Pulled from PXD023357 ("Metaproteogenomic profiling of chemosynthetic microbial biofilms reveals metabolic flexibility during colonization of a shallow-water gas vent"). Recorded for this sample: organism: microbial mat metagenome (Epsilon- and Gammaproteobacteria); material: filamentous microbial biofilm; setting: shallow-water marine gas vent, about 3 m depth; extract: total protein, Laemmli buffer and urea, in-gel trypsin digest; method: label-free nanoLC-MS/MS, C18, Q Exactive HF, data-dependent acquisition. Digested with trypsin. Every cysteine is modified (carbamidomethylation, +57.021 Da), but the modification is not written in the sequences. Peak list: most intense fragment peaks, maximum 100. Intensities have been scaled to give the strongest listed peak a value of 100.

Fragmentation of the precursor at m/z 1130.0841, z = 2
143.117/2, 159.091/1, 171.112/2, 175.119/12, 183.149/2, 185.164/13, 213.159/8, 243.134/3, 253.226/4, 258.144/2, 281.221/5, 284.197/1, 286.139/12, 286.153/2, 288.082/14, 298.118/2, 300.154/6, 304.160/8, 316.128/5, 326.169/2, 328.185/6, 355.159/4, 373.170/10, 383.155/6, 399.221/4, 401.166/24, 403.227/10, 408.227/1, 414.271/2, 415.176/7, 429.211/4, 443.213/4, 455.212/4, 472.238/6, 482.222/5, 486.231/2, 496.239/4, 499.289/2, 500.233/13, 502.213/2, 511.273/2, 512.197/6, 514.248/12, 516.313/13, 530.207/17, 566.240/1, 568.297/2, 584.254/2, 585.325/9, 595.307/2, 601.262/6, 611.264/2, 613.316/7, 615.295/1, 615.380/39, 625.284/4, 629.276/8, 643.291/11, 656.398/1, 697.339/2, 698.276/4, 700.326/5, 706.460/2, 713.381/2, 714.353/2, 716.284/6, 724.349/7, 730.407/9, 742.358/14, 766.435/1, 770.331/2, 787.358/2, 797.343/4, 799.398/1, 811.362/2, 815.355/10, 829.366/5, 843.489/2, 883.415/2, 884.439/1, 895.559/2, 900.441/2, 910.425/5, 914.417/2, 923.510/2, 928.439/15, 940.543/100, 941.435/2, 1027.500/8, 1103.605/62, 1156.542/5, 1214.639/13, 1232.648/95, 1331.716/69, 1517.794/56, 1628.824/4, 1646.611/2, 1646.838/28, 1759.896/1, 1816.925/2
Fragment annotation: no ion series assigned
Putative peptide: unidentified